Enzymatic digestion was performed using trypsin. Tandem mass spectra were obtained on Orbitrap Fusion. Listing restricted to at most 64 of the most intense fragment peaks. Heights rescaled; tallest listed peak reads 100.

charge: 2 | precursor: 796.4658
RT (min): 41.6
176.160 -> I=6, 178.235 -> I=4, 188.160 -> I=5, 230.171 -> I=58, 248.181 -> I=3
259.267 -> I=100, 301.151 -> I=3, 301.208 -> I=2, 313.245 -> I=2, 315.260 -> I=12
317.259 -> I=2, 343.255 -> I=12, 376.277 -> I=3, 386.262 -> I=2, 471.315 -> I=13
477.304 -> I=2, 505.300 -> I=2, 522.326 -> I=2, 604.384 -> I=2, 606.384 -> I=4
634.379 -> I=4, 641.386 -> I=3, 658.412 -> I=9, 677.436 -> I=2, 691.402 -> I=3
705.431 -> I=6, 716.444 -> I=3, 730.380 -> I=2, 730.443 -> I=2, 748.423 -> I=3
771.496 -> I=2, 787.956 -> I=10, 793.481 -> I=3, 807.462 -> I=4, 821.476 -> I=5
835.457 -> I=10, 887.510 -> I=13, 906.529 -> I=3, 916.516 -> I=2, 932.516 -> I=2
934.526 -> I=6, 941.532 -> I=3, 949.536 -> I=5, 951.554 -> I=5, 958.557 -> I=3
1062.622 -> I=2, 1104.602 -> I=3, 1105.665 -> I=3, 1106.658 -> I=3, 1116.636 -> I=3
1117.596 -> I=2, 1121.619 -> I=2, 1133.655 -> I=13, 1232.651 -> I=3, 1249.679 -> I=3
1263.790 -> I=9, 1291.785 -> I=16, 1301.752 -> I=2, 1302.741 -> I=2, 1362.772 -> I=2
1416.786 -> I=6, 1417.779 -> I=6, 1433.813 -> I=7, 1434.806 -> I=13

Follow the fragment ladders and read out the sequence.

Precursor (2+) at m/z 796.4658: neutral mass 1590.917 Da.

The y-ion series, read from the C-terminus, with a start of 19.018 (water plus a proton):
y ion 301.151: +282.133 = an unassigned stretch
y ion 658.412: +357.261 = K(+229.16)
y ion 958.557: +300.145 = an unassigned stretch
y ion 1121.619: +163.062 = Y
y ion 1249.679: +128.060 = Q
Subtracting the last y ion from MH+: 342.25 = L/I with the terminal +229.16

b series | from N-terminus | start H+ (1.007):
b1 343.255: +342.248 = L/I with the terminal +229.16
b2 471.315: +128.060 = Q
b3 634.379: +163.064 = Y
b4 691.402: +57.023 = G
b5 748.423: +57.021 = G
b6 835.457: +87.034 = S
b7 934.526: +99.069 = V
b8 1291.785: +357.259 = K(+229.16)
Beyond the last b ion, up to the whole peptide (MH+, less water): 282.13 = an unassigned stretch

These steps get as far as [TMT6plex]-LQYGGSVK[TMT6plex](282.133 Da), leaving the gaps open. L = Leu or Ile.

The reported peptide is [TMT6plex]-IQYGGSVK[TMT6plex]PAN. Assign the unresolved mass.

282.133: PAN, 282.133 by calculation
Whole peptide: calculated 1590.914 Da, measured 1590.917.

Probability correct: 99%
Peak identities: 230.17 (cleaved tag); 301.15 (y3); 315.26 (a1); 343.26 (b1); 471.32 (b2); 606.38 (a3); 634.38 (b3); 641.39 (y4-NH3); 658.41 (y4); 691.40 (b4); 730.44 (b10^2); 748.42 (b5); 787.96 (parent-NH3^2); 807.46 (a6); 835.46 (b6); 906.53 (a7); 916.52 (b7-H2O); 934.53 (b7); 941.53 (y8-NH3); 958.56 (y8); 1104.60 (y9-NH3); 1121.62 (y9); 1232.65 (y10-NH3); 1249.68 (y10); 1263.79 (a8); 1291.79 (b8)